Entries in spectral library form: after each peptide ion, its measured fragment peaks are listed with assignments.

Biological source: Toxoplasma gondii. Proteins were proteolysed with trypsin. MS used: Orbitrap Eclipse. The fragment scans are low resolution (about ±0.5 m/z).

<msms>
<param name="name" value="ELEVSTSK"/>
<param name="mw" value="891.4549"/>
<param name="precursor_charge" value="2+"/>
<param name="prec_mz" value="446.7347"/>
<mz_array>83.99 86.13 101.10 102.11 110.07 129.11 130.06 136.09 147.10 171.03 173.11 181.12 183.15 187.12 197.14 198.08 199.06 201.16 215.15 216.13 225.18 234.20 235.09 258.17 269.16 272.18 275.25 292.23 311.19 335.16 344.27 345.18 354.18 362.24 381.22 416.25 422.29 428.29 437.50 438.21 469.32 484.38 487.30 488.27 507.25 521.36 522.31 525.34 560.37 588.36 598.36 616.42 617.43 632.46 638.39 650.41 651.42 685.38 703.45 717.49 725.44 745.50 746.40 763.56</mz_array>
<intensity_array>100.00 89.89 8.99 69.19 11.68 86.33 54.98 47.29 49.44 11.43 36.91 14.59 14.49 10.60 56.79 14.55 9.24 28.12 39.33 31.93 27.00 75.15 9.91 16.31 10.41 17.53 9.04 24.76 9.16 17.49 15.05 30.98 15.28 20.90 8.90 10.83 55.27 9.31 12.82 15.33 8.82 11.08 13.45 13.61 8.67 34.99 9.36 68.46 10.69 9.96 9.57 27.10 13.89 16.30 15.17 30.00 12.06 11.82 11.63 26.27 15.22 26.39 9.53 10.75</intensity_array>
<assignment>"" "L/I immonium" "" "a1" "" "y1-H2O" "" "" "y1" "" "" "" "" "" "" "" "" "" "a2" "" "b2-H2O" "y2" "" "" "" "" "" "" "" "y3" "a3" "" "b3-H2O" "" "" "" "y4" "" "" "" "" "" "" "" "" "y5" "y5 13C" "" "" "" "" "" "" "" "" "y6" "y6 13C" "" "" "" "" "y7-H2O" "" "y7"</assignment>
</msms>
Estimated confidence: 99%

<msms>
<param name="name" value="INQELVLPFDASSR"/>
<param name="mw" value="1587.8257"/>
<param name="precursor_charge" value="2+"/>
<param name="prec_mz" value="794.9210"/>
<mz_array>120.09 136.06 173.17 175.11 197.13 201.21 226.10 228.26 243.08 246.12 258.21 356.33 372.18 420.21 468.27 485.28 486.30 529.32 567.32 572.33 581.56 584.36 589.41 598.39 624.64 676.41 697.42 698.41 744.39 745.66 767.67 768.76 772.65 779.40 780.38 789.45 802.80 803.64 846.79 848.08 867.42 873.27 875.33 890.36 891.74 892.53 893.56 918.59 919.59 926.03 960.74 961.53 969.29 970.22 991.67 992.64 1093.49 1094.37 1104.74 1105.69 1214.83 1215.82 1233.81 1234.78</mz_array>
<intensity_array>12.77 10.34 18.54 12.21 7.60 8.51 12.40 11.80 6.65 11.93 8.12 13.05 11.43 15.88 17.58 17.55 7.03 11.77 7.00 14.56 6.77 12.84 7.53 8.25 9.44 8.90 11.04 6.90 7.53 27.69 33.74 12.44 8.50 100.00 31.67 12.70 7.90 28.22 30.15 6.60 7.57 7.02 6.48 21.03 11.21 52.49 24.90 13.92 9.15 12.38 9.03 8.60 15.44 19.84 45.09 8.42 8.01 15.43 21.06 13.32 6.60 8.66 13.05 7.45</intensity_array>
<assignment>"F immonium" "" "" "y1" "" "" "" "b2" "" "" "" "b3" "" "y4" "b4-NH3" "b4" "b4 13C" "" "" "" "b5-NH3" "" "" "b5" "" "" "b6" "" "" "" "" "" "" "y7" "y7 13C" "" "" "" "" "" "" "" "y8-NH3" "" "" "y8" "y8 13C" "" "" "" "" "" "" "" "y9" "y9 13C" "" "" "y10" "y10 13C" "" "y11-H2O" "y11" "y11 13C"</assignment>
</msms>
Estimated confidence: 99%

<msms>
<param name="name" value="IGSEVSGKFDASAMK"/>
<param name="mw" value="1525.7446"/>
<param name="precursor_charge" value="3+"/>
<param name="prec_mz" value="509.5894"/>
<mz_array>120.06 129.10 130.10 143.17 147.11 157.14 171.07 185.11 186.09 187.26 189.19 201.13 217.09 244.21 246.21 256.15 257.14 258.29 274.20 278.18 327.05 332.19 373.22 385.70 401.61 402.38 417.41 418.26 436.57 443.37 445.60 460.53 461.36 474.34 477.65 478.32 480.42 492.22 493.33 507.29 521.44 571.02 574.38 575.39 592.32 632.44 633.33 679.18 687.50 688.46 689.50 698.46 707.58 708.57 769.48 770.55 771.44 802.50 834.55 835.49 954.54 955.66 1041.69 1042.57</mz_array>
<intensity_array>14.49 46.19 25.56 20.59 33.40 71.39 19.95 36.87 17.53 24.96 14.84 15.56 19.75 12.74 12.81 23.41 13.93 12.30 15.03 13.75 13.51 47.49 12.89 23.16 21.91 17.35 14.76 13.73 12.30 12.15 23.85 18.64 18.19 15.05 26.98 14.98 13.79 37.96 16.60 19.98 42.11 23.03 24.78 16.83 12.84 15.38 14.07 16.69 33.76 15.21 12.24 24.83 100.00 17.70 22.08 42.31 16.78 18.29 66.16 14.18 14.29 23.14 31.01 28.27</intensity_array>
<assignment>"F immonium" "y1-H2O" "" "a2" "y1" "" "b2" "" "" "" "" "" "" "" "" "" "" "" "" "y2" "" "" "" "" "" "" "" "" "" "" "" "" "" "" "" "" "" "" "" "y5" "y10 2+" "y11 2+" "" "" "" "" "" "y13 2+" "" "" "" "" "y14 2+" "" "y7" "" "" "" "" "" "y9" "" "y10" ""</assignment>
</msms>
Estimated confidence: 99%